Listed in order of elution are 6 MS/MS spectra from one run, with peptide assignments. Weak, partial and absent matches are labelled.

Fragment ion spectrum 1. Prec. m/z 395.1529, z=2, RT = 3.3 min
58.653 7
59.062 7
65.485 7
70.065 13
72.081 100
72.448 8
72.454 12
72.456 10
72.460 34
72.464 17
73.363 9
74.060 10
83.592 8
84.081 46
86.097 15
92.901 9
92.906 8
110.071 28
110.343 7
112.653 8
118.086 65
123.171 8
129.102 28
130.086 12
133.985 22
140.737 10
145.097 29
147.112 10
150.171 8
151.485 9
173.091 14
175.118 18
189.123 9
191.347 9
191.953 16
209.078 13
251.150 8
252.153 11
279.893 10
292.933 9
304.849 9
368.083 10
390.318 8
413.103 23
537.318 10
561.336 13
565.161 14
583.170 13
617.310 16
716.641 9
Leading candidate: unassigned

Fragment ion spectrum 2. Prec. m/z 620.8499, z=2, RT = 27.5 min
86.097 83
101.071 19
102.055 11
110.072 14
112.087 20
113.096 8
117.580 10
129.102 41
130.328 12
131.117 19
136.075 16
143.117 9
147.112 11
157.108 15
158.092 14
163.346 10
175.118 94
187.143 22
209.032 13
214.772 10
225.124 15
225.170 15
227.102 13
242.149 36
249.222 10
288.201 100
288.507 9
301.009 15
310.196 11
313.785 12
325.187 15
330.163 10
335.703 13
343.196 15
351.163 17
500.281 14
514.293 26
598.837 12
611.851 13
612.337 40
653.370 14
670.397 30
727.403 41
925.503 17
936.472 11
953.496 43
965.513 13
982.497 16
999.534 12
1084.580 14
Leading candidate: RLQTVEPEIR
P(correct): 50%
Alternatives: LQTVEPEIRR [10%]
More than one sequence is compatible with the scan.
Fragment annotation, assuming the first: 86.097 imm(L/I); 101.071 imm(Q); 102.055 imm(E); 112.087 imm(R-NH3); 157.108 y1-H2O+; 158.092 y1-NH3+; 175.118 y1+; 227.102 internal EP; 242.149 internal LQ; 288.201 y2+; 325.187 internal LQT-H2O; 330.163 internal TVE; 343.196 internal LQT; 514.293 y4+; 611.851 prec-H2O++; 612.337 prec-NH3++; 727.403 b6+; 925.503 a8+; 936.472 b8-NH3+; 953.496 b8+; 1084.580 y9+

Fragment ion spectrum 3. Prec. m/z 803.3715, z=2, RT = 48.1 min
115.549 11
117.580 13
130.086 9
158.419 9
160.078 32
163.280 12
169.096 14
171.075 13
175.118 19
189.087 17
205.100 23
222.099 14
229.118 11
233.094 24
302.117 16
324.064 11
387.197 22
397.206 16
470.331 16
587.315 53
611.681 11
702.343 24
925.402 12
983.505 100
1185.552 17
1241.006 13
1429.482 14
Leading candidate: no peptide assigned

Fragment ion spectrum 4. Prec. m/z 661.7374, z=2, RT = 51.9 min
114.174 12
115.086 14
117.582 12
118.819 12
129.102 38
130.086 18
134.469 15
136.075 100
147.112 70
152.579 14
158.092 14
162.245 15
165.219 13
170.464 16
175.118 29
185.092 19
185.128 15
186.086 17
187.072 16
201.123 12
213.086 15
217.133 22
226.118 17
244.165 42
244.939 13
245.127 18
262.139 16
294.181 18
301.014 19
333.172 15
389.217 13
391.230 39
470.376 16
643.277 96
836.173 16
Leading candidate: none found

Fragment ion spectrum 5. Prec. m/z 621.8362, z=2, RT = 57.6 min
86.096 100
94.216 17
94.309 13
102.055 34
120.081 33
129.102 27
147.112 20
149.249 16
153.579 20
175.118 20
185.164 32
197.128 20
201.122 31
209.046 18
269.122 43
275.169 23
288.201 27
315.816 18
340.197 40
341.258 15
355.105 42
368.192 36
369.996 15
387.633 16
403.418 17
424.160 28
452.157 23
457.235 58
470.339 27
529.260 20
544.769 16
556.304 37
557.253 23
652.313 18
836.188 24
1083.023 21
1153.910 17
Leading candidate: not identified

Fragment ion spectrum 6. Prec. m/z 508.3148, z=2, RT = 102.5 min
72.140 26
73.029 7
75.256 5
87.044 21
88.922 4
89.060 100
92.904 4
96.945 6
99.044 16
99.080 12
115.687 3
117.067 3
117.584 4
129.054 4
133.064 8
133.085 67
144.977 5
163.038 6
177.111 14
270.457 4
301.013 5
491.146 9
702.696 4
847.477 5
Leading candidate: not identified

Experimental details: The sample comes from Nitrospira moscoviensis. Sample details: run type: fraction series; strain: M-1; genome: NZ_CP011801.1; material: cells; medium: NOB mineral salts medium with nitrite; setting: membrane bioreactor, steady state; extract: soluble protein fraction, high pH reversed-phase fractionated; fraction: high pH fraction 2. Peptides were produced with trypsin as the protease. Spectra from Q Exactive.